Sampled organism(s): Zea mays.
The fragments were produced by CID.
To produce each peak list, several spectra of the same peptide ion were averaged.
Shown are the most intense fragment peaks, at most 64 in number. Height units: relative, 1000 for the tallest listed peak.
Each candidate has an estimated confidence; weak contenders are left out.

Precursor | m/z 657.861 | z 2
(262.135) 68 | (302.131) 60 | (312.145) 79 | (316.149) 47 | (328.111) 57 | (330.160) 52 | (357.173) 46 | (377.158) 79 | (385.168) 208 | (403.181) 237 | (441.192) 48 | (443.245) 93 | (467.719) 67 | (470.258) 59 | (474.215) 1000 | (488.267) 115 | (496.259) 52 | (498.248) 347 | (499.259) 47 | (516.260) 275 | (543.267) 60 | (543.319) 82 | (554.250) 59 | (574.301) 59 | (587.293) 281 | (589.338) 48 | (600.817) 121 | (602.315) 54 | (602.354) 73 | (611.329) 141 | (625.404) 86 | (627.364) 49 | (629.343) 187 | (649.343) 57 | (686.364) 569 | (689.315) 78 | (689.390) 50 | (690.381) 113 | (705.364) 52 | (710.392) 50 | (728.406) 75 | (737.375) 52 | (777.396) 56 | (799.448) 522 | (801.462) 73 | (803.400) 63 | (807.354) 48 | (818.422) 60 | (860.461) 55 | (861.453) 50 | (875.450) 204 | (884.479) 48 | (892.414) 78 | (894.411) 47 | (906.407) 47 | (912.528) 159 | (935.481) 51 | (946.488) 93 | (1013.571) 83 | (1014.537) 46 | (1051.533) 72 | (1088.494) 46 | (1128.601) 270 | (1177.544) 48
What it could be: {"SVDTLIVIPN[Deamidated]DK": "secure, 99%"}
PTMs: deamidation on N10 | Theoretical neutral mass: 1313.7078 Da | Explained intensity: 67% | Cleavages seen: 9 of 11
Annotation: 474.22 -> y4; 686.36 -> y6; 799.45 -> y7; 498.25 -> b5-H2O; 587.29 -> y5; 516.26 -> b5; 1128.60 -> y10; 403.18 -> b4; 385.17 -> b4-H2O; 629.34 -> b6; 912.53 -> y8; 611.33 -> b6-H2O; 488.27 -> a5; 443.25 -> internal DTLI; 1013.57 -> y9; 377.16 -> y3; 728.41 -> b7; 262.14 -> y2; 302.13 -> b3; 649.34 -> precursor-NH3++; 328.11 -> internal PN[Deamidated]D; 330.16 -> internal DTL; 710.39 -> b7-H2O; 441.19 -> internal IPN[Deamidated]D; 316.15 -> internal VDT; 499.26 -> b5-H2O isotope